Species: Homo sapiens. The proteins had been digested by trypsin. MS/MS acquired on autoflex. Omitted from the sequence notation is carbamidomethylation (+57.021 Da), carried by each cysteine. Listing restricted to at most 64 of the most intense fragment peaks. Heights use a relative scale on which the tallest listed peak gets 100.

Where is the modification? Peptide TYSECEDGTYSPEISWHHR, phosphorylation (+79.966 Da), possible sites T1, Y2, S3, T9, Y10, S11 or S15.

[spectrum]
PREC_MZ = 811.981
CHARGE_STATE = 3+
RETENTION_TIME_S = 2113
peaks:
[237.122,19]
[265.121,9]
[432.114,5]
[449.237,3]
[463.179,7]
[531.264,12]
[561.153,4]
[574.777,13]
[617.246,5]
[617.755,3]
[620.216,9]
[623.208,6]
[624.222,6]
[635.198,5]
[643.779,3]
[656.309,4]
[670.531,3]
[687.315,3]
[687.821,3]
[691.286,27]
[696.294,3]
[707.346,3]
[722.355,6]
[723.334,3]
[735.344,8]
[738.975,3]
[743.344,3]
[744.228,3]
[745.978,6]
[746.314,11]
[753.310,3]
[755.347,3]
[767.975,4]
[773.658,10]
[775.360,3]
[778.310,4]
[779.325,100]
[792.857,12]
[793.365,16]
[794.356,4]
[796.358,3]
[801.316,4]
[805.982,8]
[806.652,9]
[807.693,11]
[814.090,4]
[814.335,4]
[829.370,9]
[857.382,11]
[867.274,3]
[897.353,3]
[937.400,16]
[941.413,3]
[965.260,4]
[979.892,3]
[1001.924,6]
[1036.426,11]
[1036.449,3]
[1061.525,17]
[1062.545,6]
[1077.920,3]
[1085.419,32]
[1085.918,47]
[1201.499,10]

The modification is placed on S3, which gives TYS(ph)ECEDGTYSPEISWHHR. ion(s): b2 at 265.121 and y17^2+ at 1085.419 | fits: S3 | does not fit: Y2. It is S3, and not T1, that fits b2 at 265.121 and y17^2+ at 1085.419. The site that agrees with y13^2+ at 792.857, y14^2+ at 857.382 and y15^2+ at 937.400 is S3 and not T9.

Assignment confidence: 99%
Labelled peaks:
y3	449.237
y5	722.355
y8	1061.525
y8^2+	531.264
y9^2+	574.777
y10^2+	656.309
y12^2+	735.344
y13^2+	792.857
y14^2+	857.382
y15^2+	937.400
y16^2+	1001.924
y17^2+	1085.419
b2	265.121
b3	432.114
b4	561.153
b7	965.260
y17-H3PO4^2+	1036.426
b4-H3PO4	463.179
b5-H3PO4	623.208
b7-H3PO4	867.274
a2	237.122
precursor-H3PO4^3+	779.325
precursor-H2O^3+	805.982
y13^2+ M+1	793.365
y17^2+ M+1	1085.918